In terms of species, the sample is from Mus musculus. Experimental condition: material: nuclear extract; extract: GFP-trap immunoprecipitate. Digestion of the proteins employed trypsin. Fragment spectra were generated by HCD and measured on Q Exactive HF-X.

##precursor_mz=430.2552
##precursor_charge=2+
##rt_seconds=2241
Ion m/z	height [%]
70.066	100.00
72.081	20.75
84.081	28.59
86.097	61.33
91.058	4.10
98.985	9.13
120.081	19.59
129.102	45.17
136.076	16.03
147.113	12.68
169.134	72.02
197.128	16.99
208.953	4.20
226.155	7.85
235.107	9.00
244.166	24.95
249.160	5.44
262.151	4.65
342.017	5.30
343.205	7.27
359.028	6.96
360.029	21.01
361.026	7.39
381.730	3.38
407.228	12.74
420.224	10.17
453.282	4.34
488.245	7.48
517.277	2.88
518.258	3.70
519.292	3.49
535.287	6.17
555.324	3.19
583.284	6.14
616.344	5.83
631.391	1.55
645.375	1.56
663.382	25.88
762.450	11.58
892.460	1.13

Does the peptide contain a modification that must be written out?
Negative.

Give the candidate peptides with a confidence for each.
PVKQYPK, probability 99%

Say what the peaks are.
mz,ion
147.113,y1
244.166,y2
407.228,y3
535.287,y4
663.382,y5
762.450,y6
381.730,y6(2+)
197.128,b2
453.282,b4
616.344,b5
129.102,y1-H2O
226.155,y2-H2O
517.277,y4-H2O
518.258,y4-NH3
169.134,a2
420.224,internal-KQY
519.292,internal-VKQY
70.066,Imm-P
72.081,Imm-V
84.081,Imm-K-NH3
136.076,Imm-Y

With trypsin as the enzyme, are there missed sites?
1, C-terminal to K3.

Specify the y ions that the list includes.
y1, y2, y3, y4, y5 and y6.